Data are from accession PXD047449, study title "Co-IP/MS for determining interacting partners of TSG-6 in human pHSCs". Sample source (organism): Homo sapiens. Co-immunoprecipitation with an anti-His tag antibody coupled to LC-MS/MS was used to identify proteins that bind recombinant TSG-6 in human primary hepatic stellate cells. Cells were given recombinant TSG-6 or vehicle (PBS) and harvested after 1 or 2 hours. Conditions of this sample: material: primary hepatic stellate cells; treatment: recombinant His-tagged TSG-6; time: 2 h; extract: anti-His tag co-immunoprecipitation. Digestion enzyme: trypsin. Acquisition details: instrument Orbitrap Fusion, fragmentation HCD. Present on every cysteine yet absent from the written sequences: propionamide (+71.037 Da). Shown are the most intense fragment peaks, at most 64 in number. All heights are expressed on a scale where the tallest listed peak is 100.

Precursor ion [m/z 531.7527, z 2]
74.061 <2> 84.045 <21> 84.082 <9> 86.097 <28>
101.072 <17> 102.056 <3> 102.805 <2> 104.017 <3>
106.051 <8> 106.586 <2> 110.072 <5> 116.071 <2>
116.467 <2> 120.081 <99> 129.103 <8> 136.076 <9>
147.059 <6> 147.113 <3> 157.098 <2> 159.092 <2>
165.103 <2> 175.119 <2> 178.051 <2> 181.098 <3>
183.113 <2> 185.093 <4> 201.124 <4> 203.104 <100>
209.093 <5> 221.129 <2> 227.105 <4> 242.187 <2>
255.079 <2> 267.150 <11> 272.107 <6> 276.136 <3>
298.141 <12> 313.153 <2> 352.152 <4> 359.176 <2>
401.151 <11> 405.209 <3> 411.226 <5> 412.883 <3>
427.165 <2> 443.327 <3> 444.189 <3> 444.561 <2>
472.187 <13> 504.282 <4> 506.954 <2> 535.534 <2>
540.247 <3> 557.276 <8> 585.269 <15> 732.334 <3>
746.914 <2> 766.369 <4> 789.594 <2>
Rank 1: CPEAIFQPS (confidence 50%) / CPEALFQPS (confidence 50%)
The I/L forms fit the peaks equally well.
Ions assigned (first sequence): 84.045 E-H2O immonium, 86.097 L/I immonium, 101.072 Q immonium, 102.056 E immonium, 106.051 y1+, 120.081 F immonium, 147.059 a1+, 185.093 y2-H2O+, 203.104 y2+, 209.093 PE-H2O internal, 227.105 PE internal, 272.107 b2+, 276.136 FQ internal, 298.141 PEA internal, 313.153 y3-H2O+, 401.151 b3+, 411.226 PEAI internal, 444.189 a4+, 472.187 b4+, 557.276 a5+, 585.269 b5+, 732.334 b6+